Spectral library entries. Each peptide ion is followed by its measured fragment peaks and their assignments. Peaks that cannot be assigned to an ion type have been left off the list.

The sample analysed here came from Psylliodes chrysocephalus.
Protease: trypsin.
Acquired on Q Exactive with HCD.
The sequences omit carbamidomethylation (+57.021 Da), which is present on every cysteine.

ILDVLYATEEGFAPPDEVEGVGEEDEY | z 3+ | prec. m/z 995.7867
- 1563.633 : 1.000 (y14)
- 1422.696 : 0.169 (b13)
- 1204.606 : 0.435 (b11)
- 1147.574 : 0.185 (b10)
- 1026.392 : 0.162 (y9)
- 897.342 : 0.193 (y8)
- 871.484 : 0.212 (b8-H2O)
- 788.462 : 0.242 (b7)
- 741.259 : 0.170 (y6)
- 723.247 : 0.165 (y6-H2O)
- 717.422 : 0.330 (b6)
- 667.293 : 0.963 (int PPDEVE)
- 554.357 : 0.298 (b5)
- 538.250 : 0.775 (int PPDEV)
- 441.268 : 0.469 (b4)
- 439.183 : 0.781 (int PPDE)
- 431.138 : 0.388 (int GEED)
- 413.276 : 0.181 (a4)
- 408.141 : 0.165 (y3-H2O)
- 374.120 : 0.361 (int EED)
- 356.111 : 0.331 (int EED-H2O)
- 342.202 : 0.430 (b3)
- 328.188 : 0.304 (int LDV)
- 316.113 : 0.372 (int EEG)
- 311.124 : 0.160 (y2)
- 310.141 : 0.262 (int PPD)
- 293.112 : 0.753 (y2-H2O)
- 227.176 : 0.258 (b2)
Probability correct: 99%

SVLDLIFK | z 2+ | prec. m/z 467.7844
- 748.460 : 0.255 (y6)
- 635.376 : 0.072 (y5)
- 520.350 : 0.065 (y4)
- 489.273 : 0.026 (int DLIF)
- 455.286 : 0.026 (int LDLI)
- 407.265 : 0.028 (y3)
- 342.202 : 0.110 (int LDL)
- 294.181 : 0.120 (y2)
- 229.118 : 0.034 (int LD)
- 187.108 : 0.252 (b2)
- 159.113 : 1.000 (a2)
- 147.113 : 0.060 (y1)
- 130.086 : 0.018 (y1-NH3)
- 129.102 : 0.038 (y1-H2O)
- 120.081 : 0.061 (imm. F)
- 86.097 : 0.165 (imm. L/I)
- 72.081 : 0.075 (imm. V)
Probability correct: 99%